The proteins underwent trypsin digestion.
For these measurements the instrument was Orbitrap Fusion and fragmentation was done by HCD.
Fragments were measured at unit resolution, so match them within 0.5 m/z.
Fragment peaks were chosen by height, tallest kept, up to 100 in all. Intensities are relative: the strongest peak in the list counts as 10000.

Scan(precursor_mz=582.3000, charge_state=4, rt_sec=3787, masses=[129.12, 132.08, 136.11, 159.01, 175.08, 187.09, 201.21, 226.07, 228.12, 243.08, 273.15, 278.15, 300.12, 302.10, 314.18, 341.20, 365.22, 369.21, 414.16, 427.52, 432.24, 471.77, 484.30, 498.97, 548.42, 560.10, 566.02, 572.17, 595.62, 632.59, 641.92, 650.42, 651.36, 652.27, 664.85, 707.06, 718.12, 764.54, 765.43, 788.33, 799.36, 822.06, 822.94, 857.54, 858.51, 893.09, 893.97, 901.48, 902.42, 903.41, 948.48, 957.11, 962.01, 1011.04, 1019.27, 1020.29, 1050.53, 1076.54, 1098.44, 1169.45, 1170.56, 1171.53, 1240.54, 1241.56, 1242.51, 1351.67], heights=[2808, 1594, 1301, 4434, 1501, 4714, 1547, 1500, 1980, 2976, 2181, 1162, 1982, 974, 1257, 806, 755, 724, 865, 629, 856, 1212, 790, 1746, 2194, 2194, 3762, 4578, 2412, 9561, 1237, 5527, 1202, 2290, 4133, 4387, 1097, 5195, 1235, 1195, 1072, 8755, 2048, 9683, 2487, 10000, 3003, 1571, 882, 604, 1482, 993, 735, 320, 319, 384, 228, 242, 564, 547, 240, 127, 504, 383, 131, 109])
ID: DALNQAADDLNQRLQDLKER
Match probability: 99%
Theoretical neutral mass: 2325.1673 Da
Intensity explained: 54%
Bond coverage: 14 of 19
Measured neutral mass: 2325.171 Da
Fragment matches: 893.09 y15(2+), 857.54 y14(2+), 822.06 y13(2+), 650.42 y10(2+), 764.54 y12(2+), 187.09 b2, 572.17 y14(3+), 159.01 a2, 707.06 y11(2+), 548.42 y13(3+), 273.15 y4(2+), 300.12 b3, 901.48 y7, 175.08 y1, 471.77 y11(3+), 788.33 y6, 718.12 b19(3+), 799.36 b8, 957.11 y16(2+), 902.42 y7 isotope, 414.16 b4, 432.24 y3, 1076.54 b19(2+)